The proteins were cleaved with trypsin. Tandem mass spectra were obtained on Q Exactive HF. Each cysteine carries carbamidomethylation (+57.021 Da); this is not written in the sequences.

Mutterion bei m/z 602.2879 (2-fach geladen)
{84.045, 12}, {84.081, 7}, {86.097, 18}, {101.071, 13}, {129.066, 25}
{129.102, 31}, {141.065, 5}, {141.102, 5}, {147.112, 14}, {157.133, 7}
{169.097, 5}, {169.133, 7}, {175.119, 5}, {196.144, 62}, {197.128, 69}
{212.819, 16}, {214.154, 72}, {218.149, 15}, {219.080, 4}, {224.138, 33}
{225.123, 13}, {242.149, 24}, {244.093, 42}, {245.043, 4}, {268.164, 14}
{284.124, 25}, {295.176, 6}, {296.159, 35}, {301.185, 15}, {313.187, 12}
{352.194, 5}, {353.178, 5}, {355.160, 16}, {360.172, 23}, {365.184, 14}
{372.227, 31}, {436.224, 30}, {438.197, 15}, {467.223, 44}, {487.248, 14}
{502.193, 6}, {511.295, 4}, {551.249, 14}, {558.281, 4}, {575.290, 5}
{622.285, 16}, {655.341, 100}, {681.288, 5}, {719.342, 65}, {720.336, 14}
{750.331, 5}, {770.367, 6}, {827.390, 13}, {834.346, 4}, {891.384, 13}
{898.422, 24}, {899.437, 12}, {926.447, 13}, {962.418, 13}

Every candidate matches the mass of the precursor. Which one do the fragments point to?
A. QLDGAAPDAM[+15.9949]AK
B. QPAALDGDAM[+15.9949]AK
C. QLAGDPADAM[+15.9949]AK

Answer: C, QLAGDPADAM[+15.9949]AK.

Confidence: 99%
Peak identities: y1 +K (147.112); y2 +A (218.149); y3 +M[+15.9949] (365.184); y4 +A (436.224); y5 +D (551.249); y6 +A (622.285); y7 +P (719.342); y7²⁺ (360.172); y9 +GD (891.384); y10 +A (962.418); b2 +QL (242.149); b3 +A (313.187); y1-H2O (129.102); y3-CH4SO (301.185); y5-CH4SO (487.248); y7-CH4SO (655.341); y8-CH4SO (770.367); y9-CH4SO (827.390); y10-CH4SO (898.422); b2-H2O (224.138); b2-NH3 (225.123); b3-H2O (295.176); b3-NH3 (296.159); b4-H2O (352.194); b4-NH3 (353.178); b5-H2O (467.223); a1 (101.071); a2 (214.154); internal AG (129.066); internal PA-CO (141.102); internal PA (169.097); internal AM[+15.9949] (219.080); internal AGD (244.093); internal DPA (284.124); internal PADA (355.160); internal PADAM[+15.9949] (502.193); immonium Q-NH3 (84.045); immonium K-NH3 (84.081); immonium L/I (86.097)